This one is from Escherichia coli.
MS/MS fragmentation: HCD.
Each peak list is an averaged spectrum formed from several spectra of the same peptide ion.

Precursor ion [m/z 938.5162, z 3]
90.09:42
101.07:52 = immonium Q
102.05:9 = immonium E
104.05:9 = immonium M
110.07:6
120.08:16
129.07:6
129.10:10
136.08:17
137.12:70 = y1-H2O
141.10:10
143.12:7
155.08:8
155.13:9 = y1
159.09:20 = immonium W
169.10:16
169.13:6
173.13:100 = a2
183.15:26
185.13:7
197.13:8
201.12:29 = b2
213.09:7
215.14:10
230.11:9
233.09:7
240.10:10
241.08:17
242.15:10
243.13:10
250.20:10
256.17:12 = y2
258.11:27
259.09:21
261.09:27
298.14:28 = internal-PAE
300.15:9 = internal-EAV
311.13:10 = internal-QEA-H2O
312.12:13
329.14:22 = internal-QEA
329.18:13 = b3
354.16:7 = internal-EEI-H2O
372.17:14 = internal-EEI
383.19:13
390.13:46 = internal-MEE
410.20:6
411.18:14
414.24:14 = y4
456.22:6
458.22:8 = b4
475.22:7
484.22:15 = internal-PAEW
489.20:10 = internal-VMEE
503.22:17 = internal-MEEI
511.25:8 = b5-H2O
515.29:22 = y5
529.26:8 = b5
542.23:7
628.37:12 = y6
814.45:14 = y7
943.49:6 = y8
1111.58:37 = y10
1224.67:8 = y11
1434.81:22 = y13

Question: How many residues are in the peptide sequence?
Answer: Residue count: 25.

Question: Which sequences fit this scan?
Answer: SLQEAVMEEIIK[Label:13C(6)15N(2)]PILPAEWLTSATK[Label:13C(6)15N(2)] (99%)